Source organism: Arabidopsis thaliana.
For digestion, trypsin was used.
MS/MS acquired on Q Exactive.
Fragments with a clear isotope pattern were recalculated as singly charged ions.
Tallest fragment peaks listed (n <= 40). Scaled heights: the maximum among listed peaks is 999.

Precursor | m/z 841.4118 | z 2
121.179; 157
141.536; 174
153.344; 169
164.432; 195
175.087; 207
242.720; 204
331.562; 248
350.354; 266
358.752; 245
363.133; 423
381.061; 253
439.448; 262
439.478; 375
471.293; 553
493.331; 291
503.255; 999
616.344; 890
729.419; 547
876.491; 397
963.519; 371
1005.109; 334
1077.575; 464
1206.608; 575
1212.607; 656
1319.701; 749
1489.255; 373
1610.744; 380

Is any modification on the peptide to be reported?
Yes, specifically oxidation on M3.

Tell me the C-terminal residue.
The residue is arginine (R).

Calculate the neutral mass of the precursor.
1680.809 Da [(m/z − 1.00728) × 2].

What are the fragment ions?
b3 363.133
y4 503.255
y5 616.344
y6 729.419
y7 876.491
y8 963.519
y9 1077.575
y10 1206.608
y11 1319.701

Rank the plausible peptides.
SQM(ox)LENSFLIDNVR - 99%

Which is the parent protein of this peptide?
Maturase K (matK, P56784), residues 345 to 358.

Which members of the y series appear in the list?
y4, y5, y6, y7, y8, y9, y10 and y11.

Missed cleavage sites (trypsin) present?
It has none.

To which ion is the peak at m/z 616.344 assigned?
m/z 616.344 corresponds to y5, i.e. the last 5 residues (IDNVR), charge 1+.